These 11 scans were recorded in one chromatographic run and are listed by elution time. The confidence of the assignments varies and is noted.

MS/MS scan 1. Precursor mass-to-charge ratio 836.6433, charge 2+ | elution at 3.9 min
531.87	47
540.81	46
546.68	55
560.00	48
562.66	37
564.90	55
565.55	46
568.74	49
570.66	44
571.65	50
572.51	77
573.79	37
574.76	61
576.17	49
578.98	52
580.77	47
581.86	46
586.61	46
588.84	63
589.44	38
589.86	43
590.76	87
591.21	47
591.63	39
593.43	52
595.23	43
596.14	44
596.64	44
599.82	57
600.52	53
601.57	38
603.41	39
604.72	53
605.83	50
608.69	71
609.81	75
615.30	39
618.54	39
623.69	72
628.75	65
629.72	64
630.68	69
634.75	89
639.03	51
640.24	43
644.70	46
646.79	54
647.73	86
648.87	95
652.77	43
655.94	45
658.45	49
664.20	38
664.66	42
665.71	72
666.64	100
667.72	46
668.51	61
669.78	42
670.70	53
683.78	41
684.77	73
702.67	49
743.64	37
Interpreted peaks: no ion series assigned
Call: unidentified

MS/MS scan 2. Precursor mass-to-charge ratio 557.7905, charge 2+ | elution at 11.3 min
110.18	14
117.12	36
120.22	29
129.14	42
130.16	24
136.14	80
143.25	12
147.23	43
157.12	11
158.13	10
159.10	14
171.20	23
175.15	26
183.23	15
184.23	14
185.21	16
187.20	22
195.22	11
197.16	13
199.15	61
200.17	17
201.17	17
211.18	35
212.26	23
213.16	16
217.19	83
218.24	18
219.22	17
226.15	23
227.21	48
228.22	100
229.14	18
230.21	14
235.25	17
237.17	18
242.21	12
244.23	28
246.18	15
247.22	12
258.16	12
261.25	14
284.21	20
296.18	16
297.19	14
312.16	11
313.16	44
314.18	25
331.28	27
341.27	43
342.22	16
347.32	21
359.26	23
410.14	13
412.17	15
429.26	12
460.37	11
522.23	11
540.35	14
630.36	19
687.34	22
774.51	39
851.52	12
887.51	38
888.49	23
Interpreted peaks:
mz,ion
147.23,y1 +K
347.32,y3 +AE
630.36,y6 +PAD
687.34,y7 +G
774.51,y8 +S
887.51,y9 +L
228.22,b2 +VQ
341.27,b3 +L
129.14,y1-H2O
211.18,b2-NH3
313.16,a3
888.49,y9 isotope
Call: VQLSGPADAEK
Est. probability: 95%
Could also be: n/a
Modified residues: none | Chemical formula: C47H79N13O18 | Bonds covered: 6 of 10

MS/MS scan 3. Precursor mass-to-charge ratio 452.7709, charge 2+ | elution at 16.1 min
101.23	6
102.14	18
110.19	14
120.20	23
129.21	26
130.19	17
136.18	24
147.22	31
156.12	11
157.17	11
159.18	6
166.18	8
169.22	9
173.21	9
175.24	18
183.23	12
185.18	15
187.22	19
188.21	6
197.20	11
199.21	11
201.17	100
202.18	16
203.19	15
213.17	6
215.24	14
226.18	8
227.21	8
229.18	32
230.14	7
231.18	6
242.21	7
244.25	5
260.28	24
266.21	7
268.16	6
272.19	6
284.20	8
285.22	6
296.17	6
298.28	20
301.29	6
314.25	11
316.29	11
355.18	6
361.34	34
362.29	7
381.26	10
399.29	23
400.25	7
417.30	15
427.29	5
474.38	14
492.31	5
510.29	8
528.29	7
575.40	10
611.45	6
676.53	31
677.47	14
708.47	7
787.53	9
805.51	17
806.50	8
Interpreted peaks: no ion series assigned
Call: none found

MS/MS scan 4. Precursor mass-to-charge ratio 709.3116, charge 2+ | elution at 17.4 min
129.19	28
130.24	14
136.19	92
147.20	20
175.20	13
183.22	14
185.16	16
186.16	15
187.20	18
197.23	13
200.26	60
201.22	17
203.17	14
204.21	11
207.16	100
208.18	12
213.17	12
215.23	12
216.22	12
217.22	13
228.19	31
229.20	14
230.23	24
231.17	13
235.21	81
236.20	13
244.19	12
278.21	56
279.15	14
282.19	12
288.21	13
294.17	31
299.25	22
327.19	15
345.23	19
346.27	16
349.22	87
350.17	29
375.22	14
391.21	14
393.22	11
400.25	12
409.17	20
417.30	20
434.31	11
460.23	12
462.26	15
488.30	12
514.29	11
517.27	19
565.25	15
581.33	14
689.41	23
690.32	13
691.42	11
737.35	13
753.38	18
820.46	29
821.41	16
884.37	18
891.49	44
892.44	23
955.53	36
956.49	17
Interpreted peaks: no ion series assigned
Call: no reliable match

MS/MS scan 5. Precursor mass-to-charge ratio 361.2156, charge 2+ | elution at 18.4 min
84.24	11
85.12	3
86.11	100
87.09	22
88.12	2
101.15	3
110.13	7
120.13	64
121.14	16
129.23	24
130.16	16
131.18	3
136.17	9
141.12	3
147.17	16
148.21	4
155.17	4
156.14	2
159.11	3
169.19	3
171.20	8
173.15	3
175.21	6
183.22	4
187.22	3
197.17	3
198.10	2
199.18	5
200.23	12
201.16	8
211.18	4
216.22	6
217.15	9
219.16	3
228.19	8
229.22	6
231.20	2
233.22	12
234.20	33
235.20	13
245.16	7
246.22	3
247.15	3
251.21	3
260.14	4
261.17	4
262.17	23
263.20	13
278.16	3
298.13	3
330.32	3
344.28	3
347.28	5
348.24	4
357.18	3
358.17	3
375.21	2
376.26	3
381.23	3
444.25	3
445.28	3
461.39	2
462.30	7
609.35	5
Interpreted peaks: no ion series assigned
Call: no peptide assigned

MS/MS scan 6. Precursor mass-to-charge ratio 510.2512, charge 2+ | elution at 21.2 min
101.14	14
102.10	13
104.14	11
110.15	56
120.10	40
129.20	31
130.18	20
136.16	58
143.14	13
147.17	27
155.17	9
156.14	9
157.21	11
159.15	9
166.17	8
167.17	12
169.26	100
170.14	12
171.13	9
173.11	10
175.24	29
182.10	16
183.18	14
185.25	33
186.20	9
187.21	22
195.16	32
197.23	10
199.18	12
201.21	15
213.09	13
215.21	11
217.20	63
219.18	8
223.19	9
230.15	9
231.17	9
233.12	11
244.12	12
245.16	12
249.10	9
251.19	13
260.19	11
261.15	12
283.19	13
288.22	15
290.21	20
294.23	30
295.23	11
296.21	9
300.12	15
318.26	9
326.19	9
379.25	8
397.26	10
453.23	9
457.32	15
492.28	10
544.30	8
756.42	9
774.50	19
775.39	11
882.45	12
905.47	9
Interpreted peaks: no ion series assigned
Call: unidentified

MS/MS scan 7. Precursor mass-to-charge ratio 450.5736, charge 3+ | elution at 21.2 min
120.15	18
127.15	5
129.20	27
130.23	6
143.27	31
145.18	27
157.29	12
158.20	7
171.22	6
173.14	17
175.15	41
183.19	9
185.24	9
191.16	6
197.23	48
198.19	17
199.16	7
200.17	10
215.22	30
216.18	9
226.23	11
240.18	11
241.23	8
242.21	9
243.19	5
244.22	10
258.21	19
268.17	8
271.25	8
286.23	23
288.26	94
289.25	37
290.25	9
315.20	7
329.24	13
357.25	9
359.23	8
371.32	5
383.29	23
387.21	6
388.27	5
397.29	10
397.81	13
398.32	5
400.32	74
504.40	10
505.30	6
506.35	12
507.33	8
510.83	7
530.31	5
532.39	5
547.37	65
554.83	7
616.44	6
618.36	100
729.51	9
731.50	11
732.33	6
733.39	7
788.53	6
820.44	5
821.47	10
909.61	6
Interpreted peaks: no ion series assigned
Call: no peptide assigned

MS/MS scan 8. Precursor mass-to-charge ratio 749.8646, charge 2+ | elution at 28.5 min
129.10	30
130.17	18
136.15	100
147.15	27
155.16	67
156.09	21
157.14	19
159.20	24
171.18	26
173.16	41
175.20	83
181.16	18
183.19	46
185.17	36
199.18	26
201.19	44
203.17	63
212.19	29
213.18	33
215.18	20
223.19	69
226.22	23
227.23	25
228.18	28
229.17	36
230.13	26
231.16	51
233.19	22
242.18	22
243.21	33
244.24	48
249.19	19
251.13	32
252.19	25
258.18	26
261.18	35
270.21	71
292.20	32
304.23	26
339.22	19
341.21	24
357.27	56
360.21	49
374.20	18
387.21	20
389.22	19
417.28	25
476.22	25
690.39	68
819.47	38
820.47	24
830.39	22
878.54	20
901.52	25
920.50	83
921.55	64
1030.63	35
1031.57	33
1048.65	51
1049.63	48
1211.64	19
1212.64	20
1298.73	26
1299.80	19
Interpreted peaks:
mz,ion
175.20,y1 +R
304.23,y2 +E
417.28,y3 +L
690.39,y5 +SW
819.47,y6 +E
920.50,y7 +T
1048.65,y8 +Q
1211.64,y9 +Y
1298.73,y10 +S
201.19,b2 +LS
183.19,b2-H2O
270.21,b3-H2O
878.54,b8-H2O
173.16,a2
136.15,Imm-Y
159.20,Imm-W
820.47,y6 isotope
1299.80,y10 isotope
Call: LSSYQTESWLER
Est. probability: 99%
Could also be: n/a
Modified residues: none | Chemical formula: C66H99N17O23 | Bonds covered: 9 of 11

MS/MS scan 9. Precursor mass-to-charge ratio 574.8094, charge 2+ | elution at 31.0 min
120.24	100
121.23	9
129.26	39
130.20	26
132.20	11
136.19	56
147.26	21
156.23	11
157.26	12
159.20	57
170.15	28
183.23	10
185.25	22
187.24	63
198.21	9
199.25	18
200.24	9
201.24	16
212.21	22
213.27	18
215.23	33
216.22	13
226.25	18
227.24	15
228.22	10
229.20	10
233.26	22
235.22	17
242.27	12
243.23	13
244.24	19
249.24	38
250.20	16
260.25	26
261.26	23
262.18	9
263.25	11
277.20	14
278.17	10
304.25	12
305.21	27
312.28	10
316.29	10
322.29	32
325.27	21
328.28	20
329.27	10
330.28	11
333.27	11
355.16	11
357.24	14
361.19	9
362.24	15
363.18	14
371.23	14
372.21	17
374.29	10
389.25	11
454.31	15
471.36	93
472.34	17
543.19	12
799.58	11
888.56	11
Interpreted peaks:
mz,ion
147.26,y1 +K
260.25,y2 +L
374.29,y3 +N
471.36,y4 +P
799.58,y7 +NTI
129.26,y1-H2O
242.27,y2-H2O
243.23,y2-NH3
357.24,y3-NH3
322.29,a2
136.19,Imm-Y
472.34,y4 isotope
Call: WYNTIPNLK
Est. probability: 85%
Could also be: n/a
Modified residues: none | Chemical formula: C55H81N13O14 | Bonds covered: 5 of 8

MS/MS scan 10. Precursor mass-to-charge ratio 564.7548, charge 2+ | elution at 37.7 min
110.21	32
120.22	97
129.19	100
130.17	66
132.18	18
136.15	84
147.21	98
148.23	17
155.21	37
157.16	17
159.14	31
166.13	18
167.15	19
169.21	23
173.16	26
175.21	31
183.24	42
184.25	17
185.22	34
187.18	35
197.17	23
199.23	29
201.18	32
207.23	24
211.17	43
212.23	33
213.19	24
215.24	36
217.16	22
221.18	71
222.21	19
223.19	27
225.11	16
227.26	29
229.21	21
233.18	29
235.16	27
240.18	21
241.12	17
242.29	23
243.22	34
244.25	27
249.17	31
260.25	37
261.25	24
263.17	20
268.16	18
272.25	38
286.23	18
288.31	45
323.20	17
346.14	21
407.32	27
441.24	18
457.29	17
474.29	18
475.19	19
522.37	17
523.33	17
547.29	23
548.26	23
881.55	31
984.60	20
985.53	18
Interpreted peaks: no ion series assigned
Call: unidentified

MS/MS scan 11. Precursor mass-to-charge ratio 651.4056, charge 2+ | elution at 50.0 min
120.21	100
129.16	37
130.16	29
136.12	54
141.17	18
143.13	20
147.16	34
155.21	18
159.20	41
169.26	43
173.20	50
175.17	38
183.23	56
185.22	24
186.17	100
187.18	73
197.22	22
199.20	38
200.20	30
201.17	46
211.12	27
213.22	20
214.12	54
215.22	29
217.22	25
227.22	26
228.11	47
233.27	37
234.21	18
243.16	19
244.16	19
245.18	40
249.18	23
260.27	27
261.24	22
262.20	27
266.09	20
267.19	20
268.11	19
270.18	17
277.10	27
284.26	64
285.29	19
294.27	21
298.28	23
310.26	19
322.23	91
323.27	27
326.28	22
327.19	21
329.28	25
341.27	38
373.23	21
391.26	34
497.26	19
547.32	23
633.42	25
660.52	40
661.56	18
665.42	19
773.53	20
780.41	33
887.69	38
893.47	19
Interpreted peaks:
mz,ion
147.16,y1 +K
260.27,y2 +L
373.23,y3 +I
547.32,y5 +SS
660.52,y6 +I
773.53,y7 +I
887.69,y8 +N
201.17,b2 +IS
129.16,y1-H2O
243.16,y2-NH3
183.23,b2-H2O
284.26,b3-H2O
173.20,a2
661.56,y6 isotope
Call: ISTINIISSILK
Est. probability: 99%
Could also be: n/a
Modified residues: none | Chemical formula: C59H108N14O18 | Bonds covered: 8 of 11

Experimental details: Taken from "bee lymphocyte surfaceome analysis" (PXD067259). Biological source: Apis mellifera. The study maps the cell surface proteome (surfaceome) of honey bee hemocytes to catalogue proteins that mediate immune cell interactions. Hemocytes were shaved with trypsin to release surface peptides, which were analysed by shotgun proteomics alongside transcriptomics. The sample: material: hemocytes; extract: cell-surface tryptic shaving peptides. Proteolysis was carried out with trypsin. For these measurements the instrument was Orbitrap Exploris 240 and fragmentation was done by HCD. Fragment masses are of low resolution, good to about 0.5 m/z.